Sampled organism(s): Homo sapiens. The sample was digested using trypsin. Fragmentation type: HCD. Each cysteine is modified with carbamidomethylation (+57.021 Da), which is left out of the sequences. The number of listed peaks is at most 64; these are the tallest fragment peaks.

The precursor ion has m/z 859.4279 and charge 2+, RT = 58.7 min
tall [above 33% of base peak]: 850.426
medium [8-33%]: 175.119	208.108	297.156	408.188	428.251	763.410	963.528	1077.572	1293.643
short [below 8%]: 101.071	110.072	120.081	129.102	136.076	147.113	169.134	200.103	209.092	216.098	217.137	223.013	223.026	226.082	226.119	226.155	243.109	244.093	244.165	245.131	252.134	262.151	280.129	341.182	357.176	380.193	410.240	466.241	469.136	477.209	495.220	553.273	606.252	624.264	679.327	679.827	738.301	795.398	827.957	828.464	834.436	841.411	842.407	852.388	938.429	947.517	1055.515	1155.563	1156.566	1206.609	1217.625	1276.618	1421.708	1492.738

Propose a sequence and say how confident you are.
QPAQSQ[+0.9840]NLSPLSGFSR
Conf.: 0.99
Next best: -

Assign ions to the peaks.
175.119 [y1], 262.151 [y2], 466.241 [y4], 553.273 [y5], 763.410 [y7], 963.528 [y9], 1077.572 [y10], 1206.609 [y11], 1293.643 [y12], 1421.708 [y13], 1492.738 [y14], 795.398 [y15²⁺], 226.119 [b2], 297.156 [b3], 1276.618 [y12-NH3], 208.108 [b2-H2O], 209.092 [b2-NH3], 280.129 [b3-NH3], 408.188 [b4-NH3], 495.220 [b5-NH3], 624.264 [b6-NH3], 738.301 [b7-NH3], 938.429 [b9-NH3], 101.071 [a1], 200.103 [int. AQ], 216.098 [int. QS], 244.093 [int. Q[+0.9840]N], 357.176 [int. Q[+0.9840]NL], 120.081 [immonium F]

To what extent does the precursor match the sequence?
The calculated m/z comes out at 859.4288, for an error of -1.1 ppm.

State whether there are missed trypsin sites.
Count: 0.

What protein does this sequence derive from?
Cingulin (CGN, Q9P2M7), residues 250 to 265.